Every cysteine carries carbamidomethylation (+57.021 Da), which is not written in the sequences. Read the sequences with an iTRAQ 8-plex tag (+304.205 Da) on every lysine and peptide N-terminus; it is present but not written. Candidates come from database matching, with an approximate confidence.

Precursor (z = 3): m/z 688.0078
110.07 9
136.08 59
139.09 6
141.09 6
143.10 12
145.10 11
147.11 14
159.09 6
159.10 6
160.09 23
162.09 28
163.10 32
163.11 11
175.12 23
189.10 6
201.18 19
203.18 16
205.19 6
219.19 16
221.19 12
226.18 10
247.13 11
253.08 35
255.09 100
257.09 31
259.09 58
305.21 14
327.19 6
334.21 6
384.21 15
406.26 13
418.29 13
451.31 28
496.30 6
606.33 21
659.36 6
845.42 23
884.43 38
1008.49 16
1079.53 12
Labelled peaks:
imm. H	110.07
imm. Y	136.08
y1	175.12
tag ion	305.21
b1	406.26
b3	606.33
y5	659.36
y7	845.42
b5	884.43
y8	1008.49
y9	1079.53
Top hit: TAEYDVAYGESHLFR
P(correct): 99%
Modifications: only the fixed ones; Elemental formula: C86[13C]7H136N23[15N]O29; Calculated monoisotopic mass: 2061.0110 Da; Error: -4.6 ppm; Bonds covered: 8 of 14; Organism: Homo sapiens

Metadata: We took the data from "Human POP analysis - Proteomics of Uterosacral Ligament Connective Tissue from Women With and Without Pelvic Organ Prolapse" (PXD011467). Sample: Homo sapiens. Experimental condition: material: uterosacral ligament connective tissue. Protease used: trypsin. MS instrument: Q Exactive.